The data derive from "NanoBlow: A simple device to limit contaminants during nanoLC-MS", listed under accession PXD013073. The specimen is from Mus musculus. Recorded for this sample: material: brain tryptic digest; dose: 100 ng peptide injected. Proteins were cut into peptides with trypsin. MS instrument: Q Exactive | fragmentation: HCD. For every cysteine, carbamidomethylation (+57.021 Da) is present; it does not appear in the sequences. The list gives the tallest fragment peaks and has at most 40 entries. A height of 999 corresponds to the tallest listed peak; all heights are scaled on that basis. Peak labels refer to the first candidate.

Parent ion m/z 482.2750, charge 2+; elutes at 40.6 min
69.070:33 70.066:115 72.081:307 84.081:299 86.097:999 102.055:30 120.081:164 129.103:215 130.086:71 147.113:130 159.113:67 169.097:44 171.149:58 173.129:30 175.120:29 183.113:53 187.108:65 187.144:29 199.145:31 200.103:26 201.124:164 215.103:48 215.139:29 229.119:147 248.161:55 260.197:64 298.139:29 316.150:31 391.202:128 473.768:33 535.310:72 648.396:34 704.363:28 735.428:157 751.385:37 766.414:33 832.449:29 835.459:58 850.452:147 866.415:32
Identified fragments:
147.113 → y(1) +K
248.161 → y(2) +T
535.310 → y(5) +SSL
648.396 → y(6) +I
735.428 → y(7) +S
850.452 → y(8) +D
229.119 → b(2) +ID
316.150 → b(3) +S
129.103 → y(1)-H2O
130.086 → y(1)-NH3
832.449 → y(8)-H2O
298.139 → b(3)-H2O
201.124 → a(2)
187.144 → int. LT-CO
215.139 → int. LT
84.081 → K-NH3 immonium
86.097 → L/I immonium
ID: IDSISSLTK
Match confidence: very high
Modifications: none
Precursor error: +7.3 ppm
Share of listed intensity explained: 64%
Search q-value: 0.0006
Protein match: Reticulon-3 (Rtn3, Q9ES97)
Location: 750-758
Organism: Mus musculus
Measured neutral mass: 962.535 Da